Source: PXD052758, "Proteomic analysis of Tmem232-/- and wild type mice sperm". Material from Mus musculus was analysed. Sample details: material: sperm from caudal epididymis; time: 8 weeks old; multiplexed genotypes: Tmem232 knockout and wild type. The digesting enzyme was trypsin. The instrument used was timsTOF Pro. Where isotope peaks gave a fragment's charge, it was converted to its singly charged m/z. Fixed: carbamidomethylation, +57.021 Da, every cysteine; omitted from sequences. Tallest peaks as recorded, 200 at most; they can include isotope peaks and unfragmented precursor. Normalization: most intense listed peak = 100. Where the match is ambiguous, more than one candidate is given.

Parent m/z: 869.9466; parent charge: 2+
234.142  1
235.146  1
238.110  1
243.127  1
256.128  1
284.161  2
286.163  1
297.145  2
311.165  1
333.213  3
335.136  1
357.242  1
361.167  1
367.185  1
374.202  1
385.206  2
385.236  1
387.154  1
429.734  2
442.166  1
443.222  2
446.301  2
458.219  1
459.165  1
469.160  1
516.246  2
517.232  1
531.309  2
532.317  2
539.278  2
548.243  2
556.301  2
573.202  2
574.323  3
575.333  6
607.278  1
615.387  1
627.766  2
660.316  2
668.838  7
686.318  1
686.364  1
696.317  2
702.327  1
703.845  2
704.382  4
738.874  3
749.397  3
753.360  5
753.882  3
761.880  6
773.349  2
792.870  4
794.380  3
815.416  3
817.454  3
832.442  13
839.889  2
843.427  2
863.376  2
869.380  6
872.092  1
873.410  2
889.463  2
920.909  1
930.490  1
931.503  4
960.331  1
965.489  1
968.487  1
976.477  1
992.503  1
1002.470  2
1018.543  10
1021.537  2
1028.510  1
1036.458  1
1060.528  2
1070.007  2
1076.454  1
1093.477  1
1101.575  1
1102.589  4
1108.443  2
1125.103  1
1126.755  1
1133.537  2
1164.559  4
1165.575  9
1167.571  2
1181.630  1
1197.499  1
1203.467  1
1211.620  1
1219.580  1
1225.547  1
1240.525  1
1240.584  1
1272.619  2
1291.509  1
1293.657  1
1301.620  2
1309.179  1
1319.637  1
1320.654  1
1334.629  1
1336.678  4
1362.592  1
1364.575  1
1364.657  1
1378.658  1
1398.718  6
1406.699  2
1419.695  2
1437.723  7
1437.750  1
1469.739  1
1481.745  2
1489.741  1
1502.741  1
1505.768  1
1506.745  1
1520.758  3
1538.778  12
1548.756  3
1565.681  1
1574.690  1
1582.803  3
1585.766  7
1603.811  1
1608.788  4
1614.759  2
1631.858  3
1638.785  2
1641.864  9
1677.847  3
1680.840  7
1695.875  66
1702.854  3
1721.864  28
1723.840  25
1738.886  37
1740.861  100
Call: LSTTK[+43.0058]M[+15.9949]SVQEEIVSK (prob. 0.90)
Formula: C72H127N19O28S
Calculated mass: 1737.8819 Da
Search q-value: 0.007
Protein: Cysteine-rich secretory protein 1 (Crisp1, Q03401)
Residues: 31-45
Organism: Mus musculus
Neutral mass: 1737.879 Da
Residues the ladder does not order: L1-S2, S14-K15
Assigned peaks:
m/z 234.142: y2
m/z 284.161: b3-H2O
m/z 333.213: y3
m/z 374.202: TTK[+43.0058] internal
m/z 385.206: b4-H2O
m/z 387.154: QEE internal
m/z 446.301: y4
m/z 556.301: b5-H2O
m/z 574.323: b5
m/z 575.333: y5
m/z 668.838: y11++
m/z 686.364: y6-H2O
m/z 703.845: b12++
m/z 704.382: y6
m/z 815.416: y7-NH3
m/z 832.442: y7
m/z 931.503: y8
m/z 1018.543: y9
m/z 1101.575: y10-CH4SO
m/z 1164.559: b10
m/z 1165.575: y10
m/z 1319.637: y11-NH3
m/z 1336.678: y11
m/z 1406.699: b12
m/z 1419.695: y12-H2O
m/z 1437.723: y12
m/z 1505.768: b13
m/z 1520.758: y13-H2O
m/z 1538.778: y13
m/z 1608.788: y14-NH3
m/z 1738.886: parent